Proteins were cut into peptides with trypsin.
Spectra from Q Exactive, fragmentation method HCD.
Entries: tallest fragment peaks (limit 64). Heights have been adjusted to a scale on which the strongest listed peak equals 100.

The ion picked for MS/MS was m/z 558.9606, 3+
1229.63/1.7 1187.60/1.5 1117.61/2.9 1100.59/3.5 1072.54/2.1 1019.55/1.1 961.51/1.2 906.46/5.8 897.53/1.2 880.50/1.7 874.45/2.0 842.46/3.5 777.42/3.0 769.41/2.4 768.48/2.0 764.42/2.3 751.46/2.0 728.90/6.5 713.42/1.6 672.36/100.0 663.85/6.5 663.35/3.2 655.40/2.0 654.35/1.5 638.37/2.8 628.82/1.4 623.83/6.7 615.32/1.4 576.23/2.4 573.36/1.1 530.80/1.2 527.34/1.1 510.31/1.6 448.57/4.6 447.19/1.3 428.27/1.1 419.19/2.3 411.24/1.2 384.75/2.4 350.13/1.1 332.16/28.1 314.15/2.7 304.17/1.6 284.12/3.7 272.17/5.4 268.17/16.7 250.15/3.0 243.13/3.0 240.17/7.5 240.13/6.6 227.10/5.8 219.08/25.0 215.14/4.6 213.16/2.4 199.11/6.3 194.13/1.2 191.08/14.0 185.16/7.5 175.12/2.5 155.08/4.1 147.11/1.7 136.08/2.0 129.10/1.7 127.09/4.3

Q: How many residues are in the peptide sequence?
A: Its length is 14 residues.

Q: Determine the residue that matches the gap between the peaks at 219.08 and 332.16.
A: Gap: 113.08 | Match: leucine or isoleucine (L/I) | Residue mass: 113.08

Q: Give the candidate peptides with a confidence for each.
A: M[+15.9949]AIPEGYEIQVRPR
Match probability: 99%

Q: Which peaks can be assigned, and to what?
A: 175.12 [y1]; 272.17 [y2]; 428.27 [y3]; 527.34 [y4]; 655.40 [y5]; 768.48 [y6]; 384.75 [y6^2]; 897.53 [y7]; 530.80 [y8^2]; 1117.61 [y9]; 623.83 [y10^2]; 672.36 [y11^2]; 448.57 [y11^3]; 728.90 [y12^2]; 764.42 [y13^2]; 219.08 [b2]; 332.16 [b3]; 411.24 [y3-NH3]; 510.31 [y4-NH3]; 638.37 [y5-NH3]; 751.46 [y6-NH3]; 880.50 [y7-NH3]; 1100.59 [y9-NH3]; 1229.63 [y10-NH3]; 663.35 [y11-H2O^2]; 663.85 [y11-NH3^2]; 155.08 [b2-CH4SO]; 268.17 [b3-CH4SO]; 314.15 [b3-H2O]; 191.08 [a2]; 304.17 [a3]; 199.11 [int PE-CO]; 215.14 [int EI-CO]; 227.10 [int PE]; 243.13 [int EI]; 284.12 [int PEG]; 350.13 [int EGY]; 447.19 [int PEGY]; 576.23 [int PEGYE]; 136.08 [Imm-Y]